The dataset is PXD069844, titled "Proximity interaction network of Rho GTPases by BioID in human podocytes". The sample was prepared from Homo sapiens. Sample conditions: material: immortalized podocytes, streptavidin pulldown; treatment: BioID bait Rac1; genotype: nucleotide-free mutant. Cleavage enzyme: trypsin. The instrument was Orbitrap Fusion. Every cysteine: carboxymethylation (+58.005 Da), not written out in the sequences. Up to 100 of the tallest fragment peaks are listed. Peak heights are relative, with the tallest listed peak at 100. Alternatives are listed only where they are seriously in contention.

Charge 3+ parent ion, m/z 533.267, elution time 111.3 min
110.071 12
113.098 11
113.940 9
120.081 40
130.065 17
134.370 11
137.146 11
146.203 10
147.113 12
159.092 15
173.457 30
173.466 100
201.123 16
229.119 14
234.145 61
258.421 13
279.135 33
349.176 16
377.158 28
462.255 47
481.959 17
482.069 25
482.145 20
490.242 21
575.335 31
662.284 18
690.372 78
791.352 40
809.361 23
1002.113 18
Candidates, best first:
- EQHLWDVDLLDSK - very strong, 99%
Chemical formula: C71H108N18O24; Calculated mass: 1596.7784 Da; Intensity explained: 52%; Taxon: Homo sapiens; Measured neutral mass: 1596.779 Da; Residues the ladder does not order: E1-D6
Matched peaks: {"H immonium": 110.071, "y1": 147.113, "W immonium": 159.092, "int DL-CO": 201.123, "int DL": 229.119, "y2": 234.145, "y3": 349.176, "b3-H2O": 377.158, "y4": 462.255, "b4-H2O": 490.242, "y5": 575.335, "y6": 690.372, "b6-H2O": 791.352, "b6": 809.361}